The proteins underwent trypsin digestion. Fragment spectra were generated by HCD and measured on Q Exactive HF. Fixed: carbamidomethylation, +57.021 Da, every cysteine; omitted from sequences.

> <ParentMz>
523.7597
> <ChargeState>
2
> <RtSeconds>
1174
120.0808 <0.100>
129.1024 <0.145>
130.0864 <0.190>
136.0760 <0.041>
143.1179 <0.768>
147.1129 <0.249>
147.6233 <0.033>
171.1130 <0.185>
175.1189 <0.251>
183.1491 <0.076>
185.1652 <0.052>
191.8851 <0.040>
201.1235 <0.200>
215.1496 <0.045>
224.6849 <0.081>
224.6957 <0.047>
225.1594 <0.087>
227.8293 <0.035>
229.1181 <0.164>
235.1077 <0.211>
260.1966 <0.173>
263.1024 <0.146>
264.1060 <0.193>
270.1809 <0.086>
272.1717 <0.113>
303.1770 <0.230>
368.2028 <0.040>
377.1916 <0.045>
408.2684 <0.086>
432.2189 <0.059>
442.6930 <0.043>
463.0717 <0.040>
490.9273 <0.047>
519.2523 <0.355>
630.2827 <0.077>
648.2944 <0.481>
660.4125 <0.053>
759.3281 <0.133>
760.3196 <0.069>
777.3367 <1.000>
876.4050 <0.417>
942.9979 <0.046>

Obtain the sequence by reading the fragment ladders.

With a charge of 2+, the precursor at m/z 523.7597 amounts to 1045.505 Da as a neutral molecule.

Starting from water plus a proton (19.018), the y series reads from the C-terminus:
y1 175.1189: +156.1011 = R
y? 303.1770: +128.0581 = a gap consistent with Q, or A + G
y? 432.2189: +129.0419 = E
y? 519.2523: +87.0334 = S
y? 648.2944: +129.0421 = E
y? 777.3367: +129.0423 = E
y? 876.4050: +99.0683 = V
The last y ion falls 170.11 short of MH+, which corresponds to a gap consistent with A + V, or G + L/I

b series, N-terminal residue first, counted from a proton (1.007):
b2 171.1130: +170.1057 = a gap consistent with A + V, or G + L/I
b3 270.1809: +99.0679 = V

From these steps alone: {170.1057}VEESE{128.0581}R.

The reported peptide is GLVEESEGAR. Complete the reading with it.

- GL: calculated 170.106, observed 170.1057
- GA: calculated 128.059, observed 128.0581
Its calculated mass is 1045.504 Da, and the precursor gives 1045.505.

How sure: almost certain, 99%
Ions assigned:
- 777.3367: y7
- 143.1179: a2
- 648.2944: y6
- 876.4050: y8
- 519.2523: y5
- 175.1189: y1
- 303.1770: y3
- 201.1235: internal-VE-CO
- 171.1130: b2
- 229.1181: internal-VE
- 759.3281: y7-H2O
- 270.1809: b3
- 630.2827: y6-H2O
- 432.2189: y4